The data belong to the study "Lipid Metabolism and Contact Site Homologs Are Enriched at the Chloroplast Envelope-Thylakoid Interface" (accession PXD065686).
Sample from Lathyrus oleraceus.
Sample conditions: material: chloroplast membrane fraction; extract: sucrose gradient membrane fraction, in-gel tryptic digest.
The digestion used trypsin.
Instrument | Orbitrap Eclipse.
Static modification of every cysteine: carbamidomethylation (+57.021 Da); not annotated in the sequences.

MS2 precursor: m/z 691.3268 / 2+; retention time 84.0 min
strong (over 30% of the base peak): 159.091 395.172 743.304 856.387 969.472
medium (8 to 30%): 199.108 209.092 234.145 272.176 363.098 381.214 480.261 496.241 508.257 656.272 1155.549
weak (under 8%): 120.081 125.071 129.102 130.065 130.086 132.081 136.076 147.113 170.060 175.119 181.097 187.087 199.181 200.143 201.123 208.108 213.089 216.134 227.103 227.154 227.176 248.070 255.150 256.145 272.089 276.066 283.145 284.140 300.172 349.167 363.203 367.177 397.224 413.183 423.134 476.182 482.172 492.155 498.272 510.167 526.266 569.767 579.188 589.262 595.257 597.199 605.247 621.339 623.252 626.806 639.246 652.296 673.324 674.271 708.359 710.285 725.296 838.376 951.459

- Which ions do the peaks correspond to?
  Imm-F = 120.081; y1-H2O = 129.102; y1-NH3 = 130.086; y1 = 147.113; Imm-W = 159.091; a2 = 199.108; LL-CO internal = 199.181; LS internal = 201.123; b2-H2O = 209.092; y2-H2O = 216.134; b2 = 227.103; LL internal = 227.176; y2 = 234.145; SC internal = 248.070; PW-CO internal = 256.145; WL-CO internal = 272.176; CD internal = 276.066; PW internal = 284.140; WL internal = 300.172; SCD internal = 363.098; y3-H2O = 363.203; y3 = 381.214; b3-H2O = 395.172; PWL internal = 397.224; b3 = 413.183; CDF internal = 423.134; LSCD internal = 476.182; y4 = 496.241; a4 = 498.272; b4-H2O = 508.257; SCDF internal = 510.167; b4 = 526.266; y9-NH3²⁺ = 569.767; b5-H2O = 621.339; y10²⁺ = 626.806; y5-NH3 = 639.246; y5 = 656.272; y6-H2O = 725.296; y6 = 743.304; y7-H2O = 838.376; y7 = 856.387; y8-H2O = 951.459; y8 = 969.472; y9 = 1155.549

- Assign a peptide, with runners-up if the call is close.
  - EPWLLSCDFSK (confidence 0.99)

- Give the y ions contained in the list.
  y1, y2, y3, y4, y5, y6, y7, y8, y9 and y10.